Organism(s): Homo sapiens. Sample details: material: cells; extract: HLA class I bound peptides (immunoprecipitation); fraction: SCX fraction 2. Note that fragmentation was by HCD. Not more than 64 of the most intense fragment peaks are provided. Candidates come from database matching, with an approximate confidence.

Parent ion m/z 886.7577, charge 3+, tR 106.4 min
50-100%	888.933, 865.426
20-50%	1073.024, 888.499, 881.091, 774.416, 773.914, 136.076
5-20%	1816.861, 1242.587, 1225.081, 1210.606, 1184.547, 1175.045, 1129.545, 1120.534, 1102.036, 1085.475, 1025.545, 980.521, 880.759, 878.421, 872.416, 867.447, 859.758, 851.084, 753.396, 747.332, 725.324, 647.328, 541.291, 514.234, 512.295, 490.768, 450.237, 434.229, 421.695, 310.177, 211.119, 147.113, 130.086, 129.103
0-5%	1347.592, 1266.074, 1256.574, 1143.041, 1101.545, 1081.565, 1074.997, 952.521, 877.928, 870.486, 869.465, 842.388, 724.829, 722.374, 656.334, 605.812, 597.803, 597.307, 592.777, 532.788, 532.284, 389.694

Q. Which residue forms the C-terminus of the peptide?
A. That is lysine (K).

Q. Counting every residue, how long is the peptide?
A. Length: 24 residues.

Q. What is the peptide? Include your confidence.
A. ARVANPSGNLTETYVQDRGDGM[Oxidation]YK 99%

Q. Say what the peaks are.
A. y1-H2O at 129.10 | y1-NH3 at 130.09 | imm. Y at 136.08 | y1 at 147.11 | b2-NH3 at 211.12 | y2 at 310.18 | y7-CH4SO++ at 389.69 | y7++ at 421.70 | b9++ at 434.23 | y4-CH4SO at 450.24 | b10++ at 490.77 | b5 at 512.30 | y4 at 514.23 | b11-H2O++ at 532.28 | b11-NH3++ at 532.79 | b11++ at 541.29 | y10++ at 592.78 | b12-NH3++ at 597.31 | b12-NH3++ isotope at 597.80 | b12++ at 605.81 | b13-H2O++ at 647.33 | b13++ at 656.33 | y12++ at 724.83 | y12++ isotope at 725.32 | b8 at 753.40 | y7 at 842.39 | prec-CH4SO+++ at 865.43 | b9 at 867.45 | prec-H2O+++ at 880.76 | prec-NH3+++ at 881.09 | b10 at 980.52 | b20++ at 1073.02 | b11 at 1081.57 | y9 at 1085.48 | b21++ at 1101.55 | y10-CH4SO at 1120.53 | b22++ at 1175.05 | y10 at 1184.55 | b12 at 1210.61 | b23++ at 1256.57 | y11 at 1347.59 | b17 at 1816.86